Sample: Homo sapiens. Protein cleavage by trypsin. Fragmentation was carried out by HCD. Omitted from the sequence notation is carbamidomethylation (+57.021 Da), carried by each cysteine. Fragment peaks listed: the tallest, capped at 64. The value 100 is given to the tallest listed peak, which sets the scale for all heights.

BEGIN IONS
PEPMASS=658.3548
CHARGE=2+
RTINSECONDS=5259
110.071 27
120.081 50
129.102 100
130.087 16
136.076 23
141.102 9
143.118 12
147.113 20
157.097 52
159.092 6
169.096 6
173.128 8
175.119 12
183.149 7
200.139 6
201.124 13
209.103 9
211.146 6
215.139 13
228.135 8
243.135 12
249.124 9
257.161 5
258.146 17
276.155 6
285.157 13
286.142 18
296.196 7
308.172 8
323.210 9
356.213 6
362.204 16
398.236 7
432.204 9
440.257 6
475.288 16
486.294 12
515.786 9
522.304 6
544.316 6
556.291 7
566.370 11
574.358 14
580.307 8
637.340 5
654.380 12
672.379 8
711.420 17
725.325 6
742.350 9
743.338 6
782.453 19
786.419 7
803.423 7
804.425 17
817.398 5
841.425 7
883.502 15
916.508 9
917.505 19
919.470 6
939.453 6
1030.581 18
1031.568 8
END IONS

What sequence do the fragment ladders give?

Given a precursor m/z of 658.3548 and a charge of 2+, the neutral mass equals 1314.695 Da.

From the C-terminus, the y series, with water plus one proton (19.018) as its origin:
y1 147.113: +128.095 = K
y3 362.204: +215.091 = a gap that fits N + T, or Q + S (order open)
y4 475.288: +113.084 = L/I
y5 574.358: +99.070 = V
y6 711.420: +137.062 = H
y7 782.453: +71.033 = A
y8 883.502: +101.049 = T
y9 1030.581: +147.079 = F
Last y ion to MH+: 285.12 = a gap, left open

Start at 1.007 (a proton) and follow the b series from the N-terminus:
b(n) 157.097: +156.090 = a gap that fits R, or G + V (order open)
b(n) 286.142: +129.045 = E
b(n) 742.350: +456.208 = a gap, left open
b(n) 841.425: +99.075 = V

Combined: {156.090}EFTAHVL{215.091}K. These steps give only the mass of each gap. I and L are not distinguished.

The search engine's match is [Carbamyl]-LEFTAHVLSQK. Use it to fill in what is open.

[Carbamyl]-L weighs 156.090, for the gap of 156.090.
SQ weighs 215.091, for the gap of 215.091.
Its calculated mass is 1314.693 Da, and the precursor gives 1314.695.

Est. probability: 90%
Ion assignments: 110.071 (Imm-H), 120.081 (Imm-F), 129.102 (a1), 130.087 (y1-NH3), 147.113 (y1), 157.097 (b1), 173.128 (internal LS-CO), 201.124 (internal LS), 209.103 (internal AH), 249.124 (internal FT), 257.161 (y2-H2O), 258.146 (a2), 286.142 (b2), 308.172 (internal AHV), 356.213 (y6++), 362.204 (y3), 475.288 (y4), 515.786 (y9++), 574.358 (y5), 580.307 (y10++), 711.420 (y6), 742.350 (b6), 782.453 (y7), 841.425 (b7), 883.502 (y8), 1030.581 (y9)